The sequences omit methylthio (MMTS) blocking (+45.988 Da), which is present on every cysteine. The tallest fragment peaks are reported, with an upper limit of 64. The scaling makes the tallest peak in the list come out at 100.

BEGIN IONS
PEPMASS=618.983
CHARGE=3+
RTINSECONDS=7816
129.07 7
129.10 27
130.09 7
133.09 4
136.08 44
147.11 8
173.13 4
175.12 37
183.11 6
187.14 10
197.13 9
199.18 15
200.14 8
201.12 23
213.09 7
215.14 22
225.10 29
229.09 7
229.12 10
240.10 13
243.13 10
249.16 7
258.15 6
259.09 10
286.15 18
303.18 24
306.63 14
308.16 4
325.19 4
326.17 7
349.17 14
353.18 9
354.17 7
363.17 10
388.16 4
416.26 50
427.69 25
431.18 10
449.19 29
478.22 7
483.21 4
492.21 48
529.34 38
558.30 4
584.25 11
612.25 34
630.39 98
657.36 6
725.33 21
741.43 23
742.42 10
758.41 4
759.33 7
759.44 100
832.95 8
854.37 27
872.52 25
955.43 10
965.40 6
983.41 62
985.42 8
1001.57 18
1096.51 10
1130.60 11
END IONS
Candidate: SHSHYLEEIETLIQR (99%)
Modifications: none
Calculated monoisotopic mass: 1853.9272 Da
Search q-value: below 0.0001
Source protein: GPI ethanolamine phosphate transferase 1 (MCD4, P36051)
Protein positions: 403-417
Protein's organism: Saccharomyces cerevisiae
Fragment matches:
ion	m/z
y6+	759.44
y5+	630.39
b8+	983.41
y3+	416.26
b8++	492.21
imm(Y)	136.08
y4+	529.34
y1+	175.12
b5+	612.25
b2+	225.10
b4+	449.19
b7+	854.37
b7++	427.69
y7+	872.52
y2+	303.18
y6-H2O+	741.43
internal TL	215.14
b6+	725.33
y8+	1001.57
y2-NH3+	286.15
b5++	306.63
a5+	584.25
y9+	1130.60
b4-H2O+	431.18
b6++	363.17
internal TL-CO	187.14
b9+	1096.51
a8+	955.43
internal EE	259.09
internal LE	243.13
internal TL-H2O	197.13
b6-H2O++	354.17
b8-H2O+	965.40
internal SHY	388.16
b8-H2O++	483.21

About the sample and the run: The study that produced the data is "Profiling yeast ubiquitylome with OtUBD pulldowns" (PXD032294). This sample is of Saccharomyces cerevisiae origin. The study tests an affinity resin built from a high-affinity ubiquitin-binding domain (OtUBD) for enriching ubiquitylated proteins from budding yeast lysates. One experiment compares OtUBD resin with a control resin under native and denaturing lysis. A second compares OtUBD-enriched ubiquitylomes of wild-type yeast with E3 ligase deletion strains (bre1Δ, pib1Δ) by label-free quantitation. Sample details: material: whole cell lysate, affinity pulldown eluate; medium: YPD; time: mid-exponential phase. Protein digestion was performed with trypsin. Instrument for these spectra: Q Exactive.